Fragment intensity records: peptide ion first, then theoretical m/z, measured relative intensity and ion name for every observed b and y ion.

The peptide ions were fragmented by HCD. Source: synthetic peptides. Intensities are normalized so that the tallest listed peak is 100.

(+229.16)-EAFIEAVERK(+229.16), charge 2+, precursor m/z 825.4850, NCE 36
	359.21,70 (b_1)
	376.28,100 (y_1)
	416.27,12 (y_5++)
	430.25,51 (b_2)
	532.38,38 (y_2)
	577.32,56 (b_3)
	637.85,14 (b_9++)
	646.38,29 (y_9++)
	661.42,7 (y_3)
	690.40,29 (b_4)
	760.49,7 (y_4)
	819.45,36 (b_5)
	831.52,37 (y_5)
	890.48,27 (b_6)
	960.57,28 (y_6)
	989.55,15 (b_7)
	1073.65,29 (y_7)
	1118.59,18 (b_8)
	1220.72,29 (y_8)
	1274.69,25 (b_9)
	1291.76,47 (y_9)

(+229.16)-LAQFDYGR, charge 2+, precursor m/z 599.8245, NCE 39
	175.12,27 (y_1)
	232.14,5 (y_2)
	343.25,25 (b_1)
	395.20,100 (y_3)
	414.29,20 (b_2)
	510.23,4 (y_4)
	542.35,25 (b_3)
	657.30,3 (y_5)
	689.42,6 (b_4)
	785.36,4 (y_6)
	804.45,48 (b_5)
	856.39,13 (y_7)
	967.51,3 (b_6)
	1024.53,4 (b_7)

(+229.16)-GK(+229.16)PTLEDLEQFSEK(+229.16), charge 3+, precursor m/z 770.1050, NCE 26
	296.68,1 (y_3++)
	322.73,6 (b_2++)
	376.28,20 (y_1)
	421.78,3 (b_4++)
	434.24,3 (y_5++)
	478.32,8 (b_5++)
	505.32,14 (y_2)
	542.84,17 (b_6++)
	592.35,49 (y_3)
	600.36,100 (b_7++)
	644.45,4 (b_2)
	656.90,37 (b_8++)
	721.42,79 (b_9++)
	739.42,47 (y_4)
	785.45,89 (b_10++)
	832.93,2 (y_12++)
	858.98,43 (b_11++)
	867.48,29 (y_5)
	902.50,13 (b_12++)
	955.63,2 (b_5)
	967.02,15 (b_13++)
	996.52,17 (y_6)
	1011.56,1 (y_13++)
	1084.68,2 (b_6)
	1109.60,22 (y_7)
	1199.70,4 (b_7)
	1224.63,6 (y_8)
	1312.79,3 (b_8)
	1353.67,3 (y_9)
	1441.83,6 (b_9)
	1569.89,1 (b_10)
	1664.86,2 (y_12)

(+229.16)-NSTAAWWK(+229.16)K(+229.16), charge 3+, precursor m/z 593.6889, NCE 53
	344.21,78 (b_1)
	376.28,81 (y_1)
	431.25,60 (b_2)
	532.29,74 (b_3)
	603.33,100 (b_4)
	674.37,52 (b_5)
	733.53,6 (y_2)
	860.45,5 (b_6)
	919.61,4 (y_3)

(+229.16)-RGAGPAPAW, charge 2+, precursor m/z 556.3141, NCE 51
	205.10,63 (y_1)
	276.13,32 (y_2)
	286.18,79 (b_4++)
	334.71,84 (b_5++)
	370.22,16 (b_6++)
	373.19,10 (y_3)
	386.27,33 (b_1)
	443.29,11 (b_2)
	514.33,28 (b_3)
	571.35,100 (b_4)
	668.40,75 (b_5)
	739.44,29 (b_6)
	836.49,7 (b_7)